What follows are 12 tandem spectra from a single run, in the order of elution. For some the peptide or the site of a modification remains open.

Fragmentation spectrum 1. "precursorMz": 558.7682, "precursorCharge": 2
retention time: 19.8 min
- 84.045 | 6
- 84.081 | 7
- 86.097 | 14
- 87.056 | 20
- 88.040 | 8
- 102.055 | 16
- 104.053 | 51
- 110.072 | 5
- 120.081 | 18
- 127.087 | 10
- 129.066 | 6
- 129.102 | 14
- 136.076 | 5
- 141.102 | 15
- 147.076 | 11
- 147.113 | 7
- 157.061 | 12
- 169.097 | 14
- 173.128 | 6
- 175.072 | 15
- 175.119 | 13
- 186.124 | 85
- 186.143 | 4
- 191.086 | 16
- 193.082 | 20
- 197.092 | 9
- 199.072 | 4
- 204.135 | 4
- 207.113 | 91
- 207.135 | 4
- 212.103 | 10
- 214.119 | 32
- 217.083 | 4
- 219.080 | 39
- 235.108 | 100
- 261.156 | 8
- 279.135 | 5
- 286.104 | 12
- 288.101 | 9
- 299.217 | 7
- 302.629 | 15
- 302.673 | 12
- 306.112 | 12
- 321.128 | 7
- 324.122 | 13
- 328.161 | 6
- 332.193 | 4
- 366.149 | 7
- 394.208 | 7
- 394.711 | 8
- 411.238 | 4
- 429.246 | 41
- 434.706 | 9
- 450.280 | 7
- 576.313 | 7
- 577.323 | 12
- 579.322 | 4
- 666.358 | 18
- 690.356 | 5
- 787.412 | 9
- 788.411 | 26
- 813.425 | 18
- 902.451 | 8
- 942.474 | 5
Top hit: SSEFSEFKR
P(correct): 90%
Theoretical neutral mass: 1115.5247 Da; From protein: Major egg antigen p40 (EmuJ_000236400, A0A087W1D6); Stretches of unproven order: F7-K8
Annotation: {"84.045": "imm E-H2O", "84.081": "imm K-NH3", "102.055": "imm E", "120.081": "imm F", "147.076": "a2", "157.061": "b2-H2O", "175.072": "b2", "175.119": "y1", "286.104": "b3-H2O", "450.280": "y3", "579.322": "y4", "666.358": "y5", "813.425": "y6", "942.474": "y7"}
Looks chimeric with: NVNPNFPAGGK (2+, m/z 557.79): y1 147.113, y2 204.135, b2 214.119, y3 261.156, b3 328.161, y4 332.193, y5 429.246, y6 576.313, y7 690.356, y8 787.412

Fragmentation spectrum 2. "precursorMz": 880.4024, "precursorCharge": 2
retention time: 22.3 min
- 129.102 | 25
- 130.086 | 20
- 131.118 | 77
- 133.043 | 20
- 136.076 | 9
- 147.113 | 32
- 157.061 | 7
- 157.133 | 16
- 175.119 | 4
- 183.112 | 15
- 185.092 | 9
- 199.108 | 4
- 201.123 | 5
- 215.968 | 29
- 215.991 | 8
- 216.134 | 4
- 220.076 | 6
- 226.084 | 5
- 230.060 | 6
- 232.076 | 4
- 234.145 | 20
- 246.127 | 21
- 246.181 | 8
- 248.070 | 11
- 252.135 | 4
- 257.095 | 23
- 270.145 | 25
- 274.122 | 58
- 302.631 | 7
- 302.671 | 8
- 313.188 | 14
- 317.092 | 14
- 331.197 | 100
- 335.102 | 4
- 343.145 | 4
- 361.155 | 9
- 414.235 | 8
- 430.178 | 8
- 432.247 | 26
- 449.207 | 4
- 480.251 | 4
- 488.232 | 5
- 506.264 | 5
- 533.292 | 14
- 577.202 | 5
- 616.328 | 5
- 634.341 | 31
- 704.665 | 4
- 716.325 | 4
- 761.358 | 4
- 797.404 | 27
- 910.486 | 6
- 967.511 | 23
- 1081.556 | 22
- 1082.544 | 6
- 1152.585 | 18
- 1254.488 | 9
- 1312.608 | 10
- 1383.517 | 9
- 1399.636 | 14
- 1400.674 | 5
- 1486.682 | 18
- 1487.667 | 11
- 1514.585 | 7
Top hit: LC[Carbamidomethyl]SSC[Carbamidomethyl]ANGLYTTTPSK
P(correct): 99%
Theoretical neutral mass: 1758.7917 Da; From protein: Expressed conserved protein (EmuJ_000696700, A0A068Y889); Stretches of unproven order: L1-C2
Annotation: {"129.102": "y1-H2O", "130.086": "y1-NH3", "133.043": "imm C(cam)", "136.076": "imm Y", "147.113": "y1", "185.092": "internal-PS", "199.108": "internal-TP", "216.134": "y2-H2O", "220.076": "internal-C[Carbamidomethyl]S-CO", "230.060": "internal-C[Carbamidomethyl]S-H2O", "232.076": "internal-C[Carbamidomethyl]A", "234.145": "y2", "246.127": "a2", "248.070": "internal-C[Carbamidomethyl]S", "274.122": "b2", "313.188": "y3-H2O", "317.092": "internal-C[Carbamidomethyl]SS-H2O", "331.197": "y3", "335.102": "internal-C[Carbamidomethyl]SS", "343.145": "b3-H2O", "361.155": "b3", "414.235": "y4-H2O", "430.178": "b4-H2O", "432.247": "y4", "533.292": "y5", "616.328": "y6-H2O", "634.341": "y6", "797.404": "y7", "910.486": "y8", "967.511": "y9", "1081.556": "y10", "1152.585": "y11", "1312.608": "y12", "1399.636": "y13", "1486.682": "y14"}

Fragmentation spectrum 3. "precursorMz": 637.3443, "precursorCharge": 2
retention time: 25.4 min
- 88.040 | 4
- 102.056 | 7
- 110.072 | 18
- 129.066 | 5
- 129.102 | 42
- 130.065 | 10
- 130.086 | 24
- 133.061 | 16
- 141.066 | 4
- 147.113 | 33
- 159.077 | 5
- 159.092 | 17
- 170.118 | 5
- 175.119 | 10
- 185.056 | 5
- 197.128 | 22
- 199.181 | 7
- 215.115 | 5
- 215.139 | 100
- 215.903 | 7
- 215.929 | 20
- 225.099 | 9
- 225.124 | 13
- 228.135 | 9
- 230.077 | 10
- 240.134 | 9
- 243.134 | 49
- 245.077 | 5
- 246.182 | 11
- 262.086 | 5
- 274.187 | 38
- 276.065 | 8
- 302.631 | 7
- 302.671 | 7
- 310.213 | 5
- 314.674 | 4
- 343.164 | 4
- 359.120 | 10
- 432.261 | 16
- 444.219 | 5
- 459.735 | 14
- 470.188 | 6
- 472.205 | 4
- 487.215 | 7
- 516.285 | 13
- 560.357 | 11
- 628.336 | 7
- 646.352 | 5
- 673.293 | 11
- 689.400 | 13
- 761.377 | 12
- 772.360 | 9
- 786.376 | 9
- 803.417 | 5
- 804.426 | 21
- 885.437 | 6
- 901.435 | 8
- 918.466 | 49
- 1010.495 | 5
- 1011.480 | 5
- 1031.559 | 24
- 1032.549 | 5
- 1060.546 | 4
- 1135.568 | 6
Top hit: ELINDEKWVK
P(correct): 99%
Theoretical neutral mass: 1272.6714 Da; From protein: Malate dehydrogenase, cytoplasmic (EmuJ_000417100, A0A068Y451); Stretches of unproven order: E1-L2
Annotation: {"88.040": "imm D", "102.056": "a1", "129.102": "y1-H2O", "130.086": "y1-NH3", "147.113": "y1", "159.092": "imm W", "215.139": "a2", "225.124": "b2-H2O", "228.135": "internal-IN", "230.077": "internal-ND", "243.134": "b2", "245.077": "internal-DE", "246.182": "y2", "343.164": "internal-IND", "359.120": "internal-NDE", "432.261": "y3", "459.735": "y7^2", "472.205": "internal-INDE", "487.215": "internal-NDEK", "516.285": "y8^2", "560.357": "y4", "628.336": "p-H2O^2", "689.400": "y5", "804.426": "y6", "901.435": "y7-NH3", "918.466": "y7", "1010.495": "b8-H2O", "1011.480": "b8-NH3", "1031.559": "y8"}

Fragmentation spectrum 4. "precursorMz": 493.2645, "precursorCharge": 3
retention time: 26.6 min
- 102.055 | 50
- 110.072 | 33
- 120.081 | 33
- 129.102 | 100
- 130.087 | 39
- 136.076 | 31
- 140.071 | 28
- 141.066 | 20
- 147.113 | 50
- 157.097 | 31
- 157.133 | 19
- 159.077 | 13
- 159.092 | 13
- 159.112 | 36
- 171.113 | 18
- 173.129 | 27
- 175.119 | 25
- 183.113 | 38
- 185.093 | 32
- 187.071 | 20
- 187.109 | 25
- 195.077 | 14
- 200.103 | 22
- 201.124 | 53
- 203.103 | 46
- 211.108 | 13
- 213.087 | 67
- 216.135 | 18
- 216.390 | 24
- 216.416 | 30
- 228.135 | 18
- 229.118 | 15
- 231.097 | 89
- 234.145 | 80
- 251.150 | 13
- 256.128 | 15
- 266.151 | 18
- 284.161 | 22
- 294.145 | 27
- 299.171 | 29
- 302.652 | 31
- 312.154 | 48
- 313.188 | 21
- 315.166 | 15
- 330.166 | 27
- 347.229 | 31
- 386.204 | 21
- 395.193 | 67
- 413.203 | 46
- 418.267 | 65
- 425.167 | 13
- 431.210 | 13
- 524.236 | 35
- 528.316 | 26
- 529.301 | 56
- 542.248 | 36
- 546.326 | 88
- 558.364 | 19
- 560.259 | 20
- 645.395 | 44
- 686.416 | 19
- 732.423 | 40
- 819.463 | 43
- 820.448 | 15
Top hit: ETVTEVSSVQALSK
P(correct): 99%
Theoretical neutral mass: 1476.7672 Da; From protein: Elongation factor 2 (EmuJ_000865300, A0A068Y960); Stretches of unproven order: E1-T2
Annotation: {"102.055": "a1", "129.102": "y1-H2O", "130.087": "y1-NH3", "147.113": "y1", "159.112": "internal-VS-CO", "187.109": "internal-VS", "200.103": "internal-QA", "201.124": "y4-NH3^2", "203.103": "a2", "211.108": "internal-EV-H2O", "213.087": "b2-H2O", "216.135": "y2-H2O", "228.135": "internal-VQ", "229.118": "internal-EV", "231.097": "b2", "234.145": "y2", "299.171": "internal-VQA", "312.154": "b3-H2O", "313.188": "internal-QAL", "315.166": "internal-SVQ", "330.166": "b3", "347.229": "y3", "386.204": "internal-SVQA", "413.203": "b4-H2O", "418.267": "y4", "431.210": "b4", "528.316": "y5-H2O", "529.301": "y5-NH3", "542.248": "b5-H2O", "546.326": "y5", "560.259": "b5", "645.395": "y6", "732.423": "y7", "819.463": "y8"}

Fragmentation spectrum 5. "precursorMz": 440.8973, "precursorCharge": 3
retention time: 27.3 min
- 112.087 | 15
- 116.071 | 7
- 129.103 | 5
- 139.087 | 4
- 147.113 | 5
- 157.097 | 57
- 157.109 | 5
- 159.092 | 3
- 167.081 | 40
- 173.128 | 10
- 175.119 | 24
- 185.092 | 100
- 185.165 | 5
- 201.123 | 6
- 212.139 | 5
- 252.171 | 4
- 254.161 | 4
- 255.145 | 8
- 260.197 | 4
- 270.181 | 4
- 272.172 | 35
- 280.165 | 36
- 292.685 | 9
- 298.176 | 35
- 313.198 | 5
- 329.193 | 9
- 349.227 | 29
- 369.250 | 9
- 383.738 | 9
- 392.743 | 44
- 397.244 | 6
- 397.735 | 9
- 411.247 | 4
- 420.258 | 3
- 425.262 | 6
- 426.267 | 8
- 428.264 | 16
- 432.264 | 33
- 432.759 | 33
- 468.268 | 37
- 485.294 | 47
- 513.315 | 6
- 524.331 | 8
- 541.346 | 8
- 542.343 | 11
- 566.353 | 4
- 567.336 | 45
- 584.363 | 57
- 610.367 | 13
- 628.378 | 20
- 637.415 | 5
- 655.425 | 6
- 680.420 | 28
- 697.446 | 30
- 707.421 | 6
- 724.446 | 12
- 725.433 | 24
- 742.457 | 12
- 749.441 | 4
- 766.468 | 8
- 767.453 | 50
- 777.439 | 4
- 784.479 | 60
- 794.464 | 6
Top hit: unassigned

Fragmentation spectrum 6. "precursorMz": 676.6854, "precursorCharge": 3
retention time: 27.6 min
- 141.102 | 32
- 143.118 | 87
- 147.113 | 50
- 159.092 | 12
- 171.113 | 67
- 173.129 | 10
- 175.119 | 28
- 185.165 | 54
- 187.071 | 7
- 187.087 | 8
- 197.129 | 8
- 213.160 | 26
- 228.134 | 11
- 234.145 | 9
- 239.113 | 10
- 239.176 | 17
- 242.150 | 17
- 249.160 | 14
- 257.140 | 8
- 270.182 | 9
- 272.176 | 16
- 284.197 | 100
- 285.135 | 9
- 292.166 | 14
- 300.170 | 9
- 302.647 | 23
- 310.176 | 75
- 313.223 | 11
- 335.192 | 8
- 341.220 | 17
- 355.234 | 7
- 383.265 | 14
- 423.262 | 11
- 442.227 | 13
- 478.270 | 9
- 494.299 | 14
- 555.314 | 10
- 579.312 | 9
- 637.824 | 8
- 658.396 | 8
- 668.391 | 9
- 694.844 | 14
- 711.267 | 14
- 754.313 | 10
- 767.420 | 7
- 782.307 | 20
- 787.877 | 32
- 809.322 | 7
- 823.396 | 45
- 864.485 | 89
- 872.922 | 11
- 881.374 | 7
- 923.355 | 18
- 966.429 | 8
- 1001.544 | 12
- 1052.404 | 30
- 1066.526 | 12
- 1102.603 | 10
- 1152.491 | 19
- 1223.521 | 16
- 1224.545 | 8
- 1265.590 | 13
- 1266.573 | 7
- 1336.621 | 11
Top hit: GIIVAGENGDTHPSSVAIYK
P(correct): 99%
Theoretical neutral mass: 2027.0324 Da; From protein: PITH domain containing protein 1 (A0A068Y684); Stretches of unproven order: G1-I2, G6-E7, G9-T11, P13-V16
Annotation: {"143.118": "a2", "147.113": "y1", "171.113": "b2", "185.165": "internal-IV-CO", "187.071": "internal-GE", "213.160": "internal-IV", "228.134": "internal-VAG", "239.113": "internal-TH", "284.197": "b3", "292.166": "y2-H2O", "310.176": "y2", "341.220": "internal-IVAG", "383.265": "b4", "423.262": "y3", "442.227": "internal-PSSVA", "494.299": "y4", "555.314": "internal-PSSVAI", "637.824": "y12^2", "694.844": "y13^2", "787.877": "y15^2", "823.396": "y16^2", "864.485": "y8", "872.922": "y17^2", "1001.544": "y9"}

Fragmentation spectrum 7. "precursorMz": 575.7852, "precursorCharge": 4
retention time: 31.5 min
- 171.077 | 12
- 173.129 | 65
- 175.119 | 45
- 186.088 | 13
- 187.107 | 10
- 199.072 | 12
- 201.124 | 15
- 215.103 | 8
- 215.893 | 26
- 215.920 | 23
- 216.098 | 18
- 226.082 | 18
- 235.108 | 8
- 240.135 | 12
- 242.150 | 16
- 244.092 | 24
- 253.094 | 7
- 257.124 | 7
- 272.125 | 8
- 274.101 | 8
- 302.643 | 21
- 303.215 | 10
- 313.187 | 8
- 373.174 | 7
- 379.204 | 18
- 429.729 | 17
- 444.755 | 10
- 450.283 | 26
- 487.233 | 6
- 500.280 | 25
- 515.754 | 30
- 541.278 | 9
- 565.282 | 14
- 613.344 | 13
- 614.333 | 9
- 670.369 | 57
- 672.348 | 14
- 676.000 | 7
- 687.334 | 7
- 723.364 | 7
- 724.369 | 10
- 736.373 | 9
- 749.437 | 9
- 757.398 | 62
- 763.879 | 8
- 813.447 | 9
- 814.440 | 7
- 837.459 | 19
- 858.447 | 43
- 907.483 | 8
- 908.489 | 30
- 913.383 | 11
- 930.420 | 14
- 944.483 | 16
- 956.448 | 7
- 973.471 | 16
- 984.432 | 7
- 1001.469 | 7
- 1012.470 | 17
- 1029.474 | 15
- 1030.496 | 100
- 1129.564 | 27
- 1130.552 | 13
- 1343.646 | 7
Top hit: AANENSLEKDVVGDTSGYFKR
P(correct): 99%
Theoretical neutral mass: 2299.1081 Da; From protein: Annexin (EmuJ_000041200, A0A087VWP5); Stretches of unproven order: A1-N3, E4-E8, D10-V11
Annotation: {"173.129": "internal-SL-CO", "175.119": "y1", "186.088": "internal-AN", "187.107": "internal-DV-CO", "201.124": "internal-SL", "215.103": "internal-DV", "216.098": "internal-NE-CO", "226.082": "internal-NE-H2O", "244.092": "internal-NE", "257.124": "b3", "272.125": "internal-VGD", "274.101": "internal-GDT", "303.215": "y2", "373.174": "internal-EKD", "379.204": "y6^2", "429.729": "y7^2", "450.283": "y3", "487.233": "y8^2", "515.754": "y9^2", "565.282": "y10^2", "613.344": "y4", "670.369": "y5", "736.373": "y13^2", "757.398": "y6", "858.447": "y7", "956.448": "y8-NH3", "973.471": "y8", "1012.470": "y9-H2O", "1030.496": "y9", "1129.564": "y10", "1343.646": "y12"}
Looks chimeric with: AGIALNDTFVK (2+, m/z 574.82): b3 242.150, b4 313.187, y6 723.364, y8 907.483

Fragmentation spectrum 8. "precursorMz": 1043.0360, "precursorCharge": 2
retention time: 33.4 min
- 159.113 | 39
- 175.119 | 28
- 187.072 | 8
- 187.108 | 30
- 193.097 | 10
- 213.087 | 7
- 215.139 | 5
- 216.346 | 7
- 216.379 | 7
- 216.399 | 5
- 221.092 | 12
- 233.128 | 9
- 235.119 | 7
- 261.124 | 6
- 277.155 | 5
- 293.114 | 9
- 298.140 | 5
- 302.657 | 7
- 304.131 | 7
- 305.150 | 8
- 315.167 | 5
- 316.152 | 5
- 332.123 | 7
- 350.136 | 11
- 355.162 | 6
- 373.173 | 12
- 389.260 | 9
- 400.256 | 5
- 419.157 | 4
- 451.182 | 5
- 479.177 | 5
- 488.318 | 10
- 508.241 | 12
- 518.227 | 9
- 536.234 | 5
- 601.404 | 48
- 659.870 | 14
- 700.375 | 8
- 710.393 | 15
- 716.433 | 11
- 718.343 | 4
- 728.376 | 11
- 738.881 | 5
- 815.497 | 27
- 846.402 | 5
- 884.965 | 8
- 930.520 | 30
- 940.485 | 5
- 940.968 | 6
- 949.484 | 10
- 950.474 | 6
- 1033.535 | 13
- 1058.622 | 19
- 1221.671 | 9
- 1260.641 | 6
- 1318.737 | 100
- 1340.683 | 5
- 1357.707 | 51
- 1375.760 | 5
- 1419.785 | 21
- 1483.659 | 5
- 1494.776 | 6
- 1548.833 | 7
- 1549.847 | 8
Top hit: SVEGYETPYKDVDIVTIR selected as M+1
P(correct): 90%
Theoretical neutral mass: 2083.0474 Da; Stretches of unproven order: S1-V2, V15-I17
Annotation: {"159.113": "a2", "175.119": "y1", "187.072": "internal-EG", "187.108": "b2", "193.097": "internal-GY-CO", "215.139": "internal-TI", "221.092": "internal-GY", "233.128": "internal-PY-CO", "261.124": "internal-PY", "293.114": "internal-YE", "298.140": "b3-H2O", "316.152": "b3", "332.123": "internal-EGY-H2O", "350.136": "internal-EGY", "355.162": "b4-H2O", "373.173": "b4", "451.182": "internal-GYET", "479.177": "internal-EGYE", "488.318": "y4", "508.241": "a5", "518.227": "b5-H2O", "536.234": "b5", "601.404": "y5", "659.870": "y11^2", "710.393": "y12^2", "716.433": "y6", "718.343": "internal-PYKDVD", "815.497": "y7", "884.965": "y15^2", "930.520": "y8", "940.485": "y16-H2O^2", "940.968": "y16-NH3^2", "949.484": "y16^2", "1033.535": "p-H2O^2", "1058.622": "y9", "1221.671": "y10", "1318.737": "y11", "1419.785": "y12", "1483.659": "b13", "1548.833": "y13", "1549.847": "y13 13C"}

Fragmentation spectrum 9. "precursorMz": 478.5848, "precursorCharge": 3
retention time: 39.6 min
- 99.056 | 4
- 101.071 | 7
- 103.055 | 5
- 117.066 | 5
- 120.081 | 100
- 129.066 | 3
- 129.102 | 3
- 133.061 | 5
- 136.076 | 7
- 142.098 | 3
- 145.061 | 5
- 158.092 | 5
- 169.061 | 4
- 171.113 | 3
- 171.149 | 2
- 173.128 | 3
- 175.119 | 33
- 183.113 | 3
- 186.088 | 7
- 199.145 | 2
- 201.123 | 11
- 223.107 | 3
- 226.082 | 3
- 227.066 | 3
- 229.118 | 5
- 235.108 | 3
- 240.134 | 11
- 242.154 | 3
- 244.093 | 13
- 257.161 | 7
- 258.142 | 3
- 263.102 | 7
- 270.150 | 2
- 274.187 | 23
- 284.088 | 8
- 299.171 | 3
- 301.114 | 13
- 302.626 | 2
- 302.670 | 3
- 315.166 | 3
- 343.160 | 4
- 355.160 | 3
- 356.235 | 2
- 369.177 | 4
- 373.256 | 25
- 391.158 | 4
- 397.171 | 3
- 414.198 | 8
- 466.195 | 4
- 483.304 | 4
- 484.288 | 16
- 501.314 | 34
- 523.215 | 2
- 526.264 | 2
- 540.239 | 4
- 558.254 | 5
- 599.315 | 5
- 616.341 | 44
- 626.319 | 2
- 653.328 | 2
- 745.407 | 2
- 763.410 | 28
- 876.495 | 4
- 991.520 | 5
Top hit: GSLGQDLFDQVVR
P(correct): 99%
Theoretical neutral mass: 1432.7310 Da; From protein: Antigen II/3 (elp, Q05768); Stretches of unproven order: G1-S2
Annotation: {"101.071": "imm Q", "117.066": "a2", "120.081": "imm F", "145.061": "b2", "158.092": "y1-NH3", "171.113": "internal-LG", "171.149": "internal-VV-CO", "173.128": "internal-SL-CO", "175.119": "y1", "183.113": "internal-SL-H2O", "186.088": "internal-GQ", "199.145": "internal-VV", "201.123": "internal-SL", "229.118": "internal-DL", "235.108": "internal-FD-CO", "240.134": "b3-H2O", "244.093": "internal-QD", "257.161": "y2-NH3", "258.142": "b3", "263.102": "internal-FD", "274.187": "y2", "299.171": "internal-LGQ", "301.114": "internal-GQD", "315.166": "b4", "343.160": "internal-DQV", "373.256": "y3", "391.158": "internal-FDQ", "414.198": "internal-LGQD", "483.304": "y4-H2O", "484.288": "y4-NH3", "501.314": "y4", "540.239": "b6-H2O", "558.254": "b6", "599.315": "y5-NH3", "616.341": "y5", "653.328": "b7-H2O", "763.410": "y6", "876.495": "y7", "991.520": "y8"}

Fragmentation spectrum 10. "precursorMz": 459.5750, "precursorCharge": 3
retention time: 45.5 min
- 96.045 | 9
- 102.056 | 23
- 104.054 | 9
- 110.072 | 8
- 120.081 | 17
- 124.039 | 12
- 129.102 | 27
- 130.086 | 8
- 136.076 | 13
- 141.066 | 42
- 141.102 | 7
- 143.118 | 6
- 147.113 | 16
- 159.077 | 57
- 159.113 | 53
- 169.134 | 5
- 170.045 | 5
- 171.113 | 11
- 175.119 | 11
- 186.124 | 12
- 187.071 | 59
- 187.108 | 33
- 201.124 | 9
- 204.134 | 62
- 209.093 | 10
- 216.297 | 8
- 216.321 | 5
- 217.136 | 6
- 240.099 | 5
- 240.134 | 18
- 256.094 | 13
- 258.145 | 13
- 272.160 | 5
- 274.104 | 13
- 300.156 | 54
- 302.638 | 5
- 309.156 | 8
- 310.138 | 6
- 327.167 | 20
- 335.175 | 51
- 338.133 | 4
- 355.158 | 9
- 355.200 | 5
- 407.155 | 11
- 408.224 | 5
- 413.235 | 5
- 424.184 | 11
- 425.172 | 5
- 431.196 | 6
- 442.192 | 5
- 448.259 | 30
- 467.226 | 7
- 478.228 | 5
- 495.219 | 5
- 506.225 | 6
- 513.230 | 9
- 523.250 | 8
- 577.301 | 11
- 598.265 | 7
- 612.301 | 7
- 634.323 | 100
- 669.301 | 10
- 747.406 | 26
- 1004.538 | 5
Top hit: GESVASVIGELMGK
P(correct): 99%
Theoretical neutral mass: 1375.7017 Da; From protein: Pyruvate dehydrogenase E1 component subunit alpha (A0A068Y8I5); Stretches of unproven order: G1-E2, A5-V7
Annotation: {"102.056": "imm E", "104.054": "imm M", "129.102": "y1-H2O", "130.086": "y1-NH3", "143.118": "internal-VA-CO", "147.113": "y1", "159.077": "a2", "171.113": "internal-VA", "186.124": "y2-H2O", "187.071": "b2", "187.108": "y2-NH3", "204.134": "y2", "240.134": "internal-SVA-H2O", "256.094": "b3-H2O", "258.145": "internal-SVA", "274.104": "b3", "300.156": "internal-IGE", "335.175": "y3", "355.158": "b4-H2O", "431.196": "internal-GELM", "448.259": "y4", "513.230": "b6-H2O", "577.301": "y5", "612.301": "b7-H2O", "634.323": "y6", "747.406": "y7", "1004.538": "y10"}

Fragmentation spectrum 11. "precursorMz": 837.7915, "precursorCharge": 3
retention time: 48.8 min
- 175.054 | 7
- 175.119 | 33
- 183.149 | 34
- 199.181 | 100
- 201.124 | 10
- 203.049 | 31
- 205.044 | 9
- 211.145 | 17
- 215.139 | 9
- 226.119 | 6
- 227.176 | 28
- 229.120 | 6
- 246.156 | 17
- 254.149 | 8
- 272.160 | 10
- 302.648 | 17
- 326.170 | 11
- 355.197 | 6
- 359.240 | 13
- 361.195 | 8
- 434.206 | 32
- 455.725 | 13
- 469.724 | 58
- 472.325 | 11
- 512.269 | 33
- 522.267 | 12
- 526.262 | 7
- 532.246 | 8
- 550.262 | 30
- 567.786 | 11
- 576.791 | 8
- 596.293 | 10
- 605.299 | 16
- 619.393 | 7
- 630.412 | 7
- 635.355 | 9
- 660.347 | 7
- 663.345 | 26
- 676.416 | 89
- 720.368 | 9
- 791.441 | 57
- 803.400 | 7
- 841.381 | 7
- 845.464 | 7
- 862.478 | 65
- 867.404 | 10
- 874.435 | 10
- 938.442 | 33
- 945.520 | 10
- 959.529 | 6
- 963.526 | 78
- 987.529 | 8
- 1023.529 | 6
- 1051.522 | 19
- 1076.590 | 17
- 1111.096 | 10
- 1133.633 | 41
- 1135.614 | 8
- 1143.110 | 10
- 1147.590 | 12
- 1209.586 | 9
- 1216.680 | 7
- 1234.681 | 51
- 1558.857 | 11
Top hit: LIPIDSHIGM[Oxidation]AITGLTADGFLLAR
P(correct): 99%
Theoretical neutral mass: 2510.3567 Da; From protein: Proteasome subunit alpha type (EmuJ_000750500, A0A068Y9N0); Stretches of unproven order: P3-I12, G14-L15
Annotation: {"175.119": "y1", "183.149": "internal-IP-CO", "199.181": "a2", "201.124": "internal-ID-CO", "211.145": "internal-IP", "215.139": "internal-IT", "227.176": "b2", "229.120": "internal-ID", "246.156": "y2", "254.149": "internal-ITG-H2O", "272.160": "internal-ITG", "326.170": "internal-PID", "359.240": "y3", "472.325": "y4", "550.262": "internal-PIDSH", "619.393": "y5", "663.345": "internal-PIDSHI", "676.416": "y6", "791.441": "y7", "862.478": "y8", "945.520": "y9-H2O", "963.526": "y9", "1111.096": "y22-CH4SO^2", "1133.633": "y11", "1143.110": "y22^2", "1216.680": "y12-H2O", "1234.681": "y12", "1558.857": "y16-CH4SO"}

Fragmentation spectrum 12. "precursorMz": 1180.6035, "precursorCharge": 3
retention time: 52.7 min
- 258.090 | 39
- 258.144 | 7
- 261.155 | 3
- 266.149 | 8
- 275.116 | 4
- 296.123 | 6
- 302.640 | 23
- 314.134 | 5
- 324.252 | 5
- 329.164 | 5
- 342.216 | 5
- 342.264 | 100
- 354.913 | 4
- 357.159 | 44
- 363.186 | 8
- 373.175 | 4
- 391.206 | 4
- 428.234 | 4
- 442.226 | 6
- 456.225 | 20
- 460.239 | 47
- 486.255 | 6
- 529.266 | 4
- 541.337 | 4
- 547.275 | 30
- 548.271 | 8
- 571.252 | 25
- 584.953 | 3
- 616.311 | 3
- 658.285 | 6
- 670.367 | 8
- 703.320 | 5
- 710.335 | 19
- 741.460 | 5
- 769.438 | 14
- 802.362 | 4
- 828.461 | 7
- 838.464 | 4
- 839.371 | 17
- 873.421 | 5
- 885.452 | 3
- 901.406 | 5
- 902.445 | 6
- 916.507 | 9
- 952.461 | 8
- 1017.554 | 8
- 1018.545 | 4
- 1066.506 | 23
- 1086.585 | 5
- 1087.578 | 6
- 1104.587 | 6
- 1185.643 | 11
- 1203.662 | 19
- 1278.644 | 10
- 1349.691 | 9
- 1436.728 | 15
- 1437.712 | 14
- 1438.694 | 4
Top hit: LGIKEEVFTSVPC[Carbamidomethyl]VVDSSGVSAVINLEYSPSEK
P(correct): 99%
Theoretical neutral mass: 3538.7753 Da; From protein: L-lactate dehydrogenase (U6HPC6); Stretches of unproven order: L1-E5, P12-V20, V23-I24, S31-K33
Annotation: {"258.090": "internal-PC[Carbamidomethyl]", "258.144": "y2-H2O", "296.123": "internal-PSE-H2O", "314.134": "internal-PSE", "357.159": "internal-VPC[Carbamidomethyl]", "363.186": "y3", "442.226": "y4-H2O", "456.225": "internal-VPC[Carbamidomethyl]V", "460.239": "y4", "486.255": "internal-KEEV", "529.266": "y5-H2O", "541.337": "b5", "547.275": "y5", "571.252": "internal-PC[Carbamidomethyl]VVD", "658.285": "internal-PC[Carbamidomethyl]VVDS", "670.367": "b6", "710.335": "y6", "769.438": "b7", "839.371": "y7", "916.507": "b8", "952.461": "y8", "1017.554": "b9", "1066.506": "y9", "1086.585": "b10-H2O", "1087.578": "b10-NH3", "1104.587": "b10", "1185.643": "b11-H2O", "1203.662": "b11", "1278.644": "y11", "1349.691": "y12", "1436.728": "y13"}

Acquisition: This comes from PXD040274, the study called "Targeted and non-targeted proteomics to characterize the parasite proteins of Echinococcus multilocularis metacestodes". Derived from Echinococcus multilocularis. The sample: material: metacestode vesicle tissue; method: nanoLC C18, Q Exactive, data-dependent label-free. The peptides result from digestion with trypsin. Fragmentation mode: HCD.